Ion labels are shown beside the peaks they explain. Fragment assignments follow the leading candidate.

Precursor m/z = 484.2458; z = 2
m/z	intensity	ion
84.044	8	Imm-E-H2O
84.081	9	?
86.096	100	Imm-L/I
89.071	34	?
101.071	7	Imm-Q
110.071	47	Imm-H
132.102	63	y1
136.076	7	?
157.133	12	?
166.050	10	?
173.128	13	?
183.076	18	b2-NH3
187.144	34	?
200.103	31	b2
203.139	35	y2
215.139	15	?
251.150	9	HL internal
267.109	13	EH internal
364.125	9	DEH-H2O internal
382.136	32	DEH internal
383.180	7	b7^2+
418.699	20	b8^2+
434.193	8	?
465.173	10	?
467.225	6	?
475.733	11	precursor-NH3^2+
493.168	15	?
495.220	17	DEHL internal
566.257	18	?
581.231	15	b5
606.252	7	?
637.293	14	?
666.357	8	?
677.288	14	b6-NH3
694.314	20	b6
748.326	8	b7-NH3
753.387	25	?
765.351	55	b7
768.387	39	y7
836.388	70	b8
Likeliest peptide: AQDEHLAAI (0.99)
Modified residues: none
Monoisotopic mass: 966.4771 Da
Bond coverage: 5 of 8
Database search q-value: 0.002
Protein match: Glutathione-specific gamma-glutamylcyclotransferase 1 (CHAC1, Q9BUX1)
Residues: 193-201
Taxon: Homo sapiens
Observed mass: 966.477 Da
Order not shown by the fragments: A1-Q2, D3-H5

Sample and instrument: Derived from Homo sapiens. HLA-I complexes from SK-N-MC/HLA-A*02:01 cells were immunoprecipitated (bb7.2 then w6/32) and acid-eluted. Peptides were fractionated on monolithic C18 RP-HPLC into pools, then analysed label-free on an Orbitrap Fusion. Sample conditions: run type: fraction series; strain: SK-N-MC expressing HLA-A*02:01; material: cells; health: Ewing sarcoma; treatment: interferon gamma; dose: 100 IU/mL; time: 24 h; extract: HLA class I peptides (bb7.2 immunoprecipitation); fraction: 5. The analysis was done without digesting the sample with a protease. Instrument: Orbitrap Fusion, HCD.